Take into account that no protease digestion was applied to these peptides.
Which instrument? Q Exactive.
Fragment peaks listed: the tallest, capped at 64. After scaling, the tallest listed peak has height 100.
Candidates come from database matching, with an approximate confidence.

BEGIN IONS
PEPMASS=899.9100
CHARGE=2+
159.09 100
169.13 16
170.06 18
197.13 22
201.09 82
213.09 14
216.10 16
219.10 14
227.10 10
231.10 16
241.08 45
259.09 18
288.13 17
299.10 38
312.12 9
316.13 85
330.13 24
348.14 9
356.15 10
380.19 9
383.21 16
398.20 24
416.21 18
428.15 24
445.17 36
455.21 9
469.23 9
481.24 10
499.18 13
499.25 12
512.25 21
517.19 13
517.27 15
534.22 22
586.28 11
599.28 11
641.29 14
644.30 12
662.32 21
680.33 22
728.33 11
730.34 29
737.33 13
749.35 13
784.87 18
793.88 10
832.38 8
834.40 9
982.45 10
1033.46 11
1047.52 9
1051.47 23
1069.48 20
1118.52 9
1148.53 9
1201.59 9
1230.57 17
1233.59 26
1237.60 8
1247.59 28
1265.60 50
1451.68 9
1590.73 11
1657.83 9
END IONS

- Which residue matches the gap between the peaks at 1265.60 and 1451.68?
  The spacing comes out at 186.08. That corresponds to tryptophan (W), residue mass 186.08.

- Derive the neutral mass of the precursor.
  The expression (m/z − 1.00728) × 2 evaluates to 1797.805 Da.

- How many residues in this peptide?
  A total of 16 residues.

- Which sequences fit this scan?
  ESKATYSTNSPVWEEA, 99%

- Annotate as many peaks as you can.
  W immonium = 159.09; internal PV-CO = 169.13; internal PV = 197.13; y2-H2O = 201.09; y2 = 219.10; internal EE-CO = 231.10; internal EE-H2O = 241.08; internal EE = 259.09; internal WE-CO = 288.13; internal WE = 316.13; y3-H2O = 330.13; y3 = 348.14; internal PVW = 383.21; b4-H2O = 398.20; b4 = 416.21; internal WEE = 445.17; b5-H2O = 499.25; internal PVWE = 512.25; b5 = 517.27; y4 = 534.22; internal PVWEE = 641.29; b6-H2O = 662.32; b6 = 680.33; y6 = 730.34; b7-H2O = 749.35; b9 = 982.45; b10-H2O = 1051.47; b10 = 1069.48; b11-H2O = 1148.53; a12 = 1237.60; b12-H2O = 1247.59; b12 = 1265.60; b13 = 1451.68

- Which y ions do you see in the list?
  y2, y3, y4 and y6.

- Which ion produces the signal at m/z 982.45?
  You are looking at b9 at m/z 982.45, which corresponds to the first 9 residues (ESKATYSTN), charge 1+.

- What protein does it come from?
  Extended synaptotagmin-1 (Esyt1, Q3U7R1, Mus musculus), residues 503 to 518.

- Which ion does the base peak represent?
  The ion W immonium accounts for m/z 159.09: the immonium ion of tryptophan.